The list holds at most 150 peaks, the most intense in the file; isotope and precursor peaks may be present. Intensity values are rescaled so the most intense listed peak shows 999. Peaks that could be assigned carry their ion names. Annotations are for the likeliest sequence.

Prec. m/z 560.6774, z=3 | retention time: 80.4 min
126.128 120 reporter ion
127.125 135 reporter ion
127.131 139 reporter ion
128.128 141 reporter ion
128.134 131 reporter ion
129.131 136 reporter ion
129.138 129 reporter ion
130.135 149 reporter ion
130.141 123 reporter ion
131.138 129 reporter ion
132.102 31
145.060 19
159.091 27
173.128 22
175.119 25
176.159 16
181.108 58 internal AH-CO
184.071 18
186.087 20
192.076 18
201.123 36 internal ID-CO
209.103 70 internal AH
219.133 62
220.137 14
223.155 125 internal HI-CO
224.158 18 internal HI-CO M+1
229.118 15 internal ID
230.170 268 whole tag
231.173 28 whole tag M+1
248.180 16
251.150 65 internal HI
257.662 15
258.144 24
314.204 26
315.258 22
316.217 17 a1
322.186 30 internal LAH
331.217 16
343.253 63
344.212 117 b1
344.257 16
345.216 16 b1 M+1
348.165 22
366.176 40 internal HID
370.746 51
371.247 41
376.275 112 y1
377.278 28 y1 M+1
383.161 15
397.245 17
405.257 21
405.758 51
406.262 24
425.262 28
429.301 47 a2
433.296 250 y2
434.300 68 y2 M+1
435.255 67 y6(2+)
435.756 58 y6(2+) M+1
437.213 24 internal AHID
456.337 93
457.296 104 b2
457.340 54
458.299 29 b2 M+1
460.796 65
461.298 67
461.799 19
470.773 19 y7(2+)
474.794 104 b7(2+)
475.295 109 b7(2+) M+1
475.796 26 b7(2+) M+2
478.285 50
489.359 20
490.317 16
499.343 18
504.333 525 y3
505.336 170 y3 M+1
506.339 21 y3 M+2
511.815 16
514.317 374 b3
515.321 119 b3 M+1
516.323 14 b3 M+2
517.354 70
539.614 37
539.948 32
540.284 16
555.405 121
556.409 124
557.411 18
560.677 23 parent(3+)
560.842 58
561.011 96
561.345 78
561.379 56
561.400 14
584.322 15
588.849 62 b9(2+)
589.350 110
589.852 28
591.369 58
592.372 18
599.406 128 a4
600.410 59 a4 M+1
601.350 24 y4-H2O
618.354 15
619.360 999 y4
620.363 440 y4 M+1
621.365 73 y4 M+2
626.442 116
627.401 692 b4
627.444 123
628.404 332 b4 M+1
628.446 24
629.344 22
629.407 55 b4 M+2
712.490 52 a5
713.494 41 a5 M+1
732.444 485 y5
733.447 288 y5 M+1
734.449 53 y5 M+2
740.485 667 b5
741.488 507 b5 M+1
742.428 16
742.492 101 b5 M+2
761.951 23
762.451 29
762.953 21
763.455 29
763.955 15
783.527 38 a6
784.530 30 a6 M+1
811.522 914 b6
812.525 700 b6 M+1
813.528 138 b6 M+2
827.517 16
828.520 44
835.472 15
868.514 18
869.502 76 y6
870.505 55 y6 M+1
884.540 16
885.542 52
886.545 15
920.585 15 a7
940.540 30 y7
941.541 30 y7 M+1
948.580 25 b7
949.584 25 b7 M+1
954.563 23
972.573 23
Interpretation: [TMT6plex]-NIGILAHIDAGK[TMT6plex]
Probability correct: 99%
Other contenders: none
Formula: C70[13C]8H132N18[15N]2O20; Theoretical neutral mass: 1679.0136 Da; Intensity explained: 81%; Backbone bonds with an ion: 11 of 11; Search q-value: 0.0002; Organism: Drosophila melanogaster; Measured neutral mass: 1679.010 Da; Residues whose order the peaks leave open: none

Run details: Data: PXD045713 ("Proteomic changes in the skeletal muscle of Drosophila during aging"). Biological source: Drosophila melanogaster. Experimental condition: run type: fraction series; strain: w1118; material: thorax (skeletal muscle), male; mixed conditions: age 1 week and 8 weeks; fraction: 5. Proteins were digested with trypsin. Fragment spectra were generated by HCD and measured on Orbitrap Fusion.